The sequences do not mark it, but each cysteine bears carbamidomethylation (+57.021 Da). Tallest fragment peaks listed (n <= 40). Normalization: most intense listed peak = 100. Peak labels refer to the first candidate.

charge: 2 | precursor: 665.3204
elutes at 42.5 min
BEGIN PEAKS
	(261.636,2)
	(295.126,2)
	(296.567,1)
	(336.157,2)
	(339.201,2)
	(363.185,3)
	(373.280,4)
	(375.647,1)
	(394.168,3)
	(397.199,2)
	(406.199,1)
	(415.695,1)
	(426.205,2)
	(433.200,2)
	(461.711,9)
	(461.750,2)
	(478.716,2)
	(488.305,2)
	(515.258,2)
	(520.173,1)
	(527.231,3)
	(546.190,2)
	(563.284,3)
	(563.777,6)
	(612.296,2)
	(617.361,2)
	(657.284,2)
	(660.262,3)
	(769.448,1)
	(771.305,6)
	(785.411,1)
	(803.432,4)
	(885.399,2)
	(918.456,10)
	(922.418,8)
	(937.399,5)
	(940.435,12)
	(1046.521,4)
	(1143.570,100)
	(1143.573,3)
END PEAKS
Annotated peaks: y3 = 373.280, y4 = 488.305, y5 = 617.361, y6 = 803.432, y7 = 918.456, y8 = 1046.521, y9 = 1143.570, y6-H2O = 785.411, y8-NH3++ = 515.258, y9-H2O++ = 563.284, y9-NH3++ = 563.777, b4-H2O = 394.168
Sequence: DAPQDWEDLLK (0.99)
Calculated monoisotopic mass: 1328.6248 Da
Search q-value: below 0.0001
From protein: ABC transporter, periplasmic substrate-binding protein (BruAb2_0113, Q579X1)
Species: Brucella abortus
Measured neutral mass: 1328.626 Da

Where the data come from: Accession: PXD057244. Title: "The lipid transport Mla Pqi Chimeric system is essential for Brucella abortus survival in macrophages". Species of origin: Brucella abortus. Proteolysis: trypsin. Instrument of acquisition: timsTOF Pro.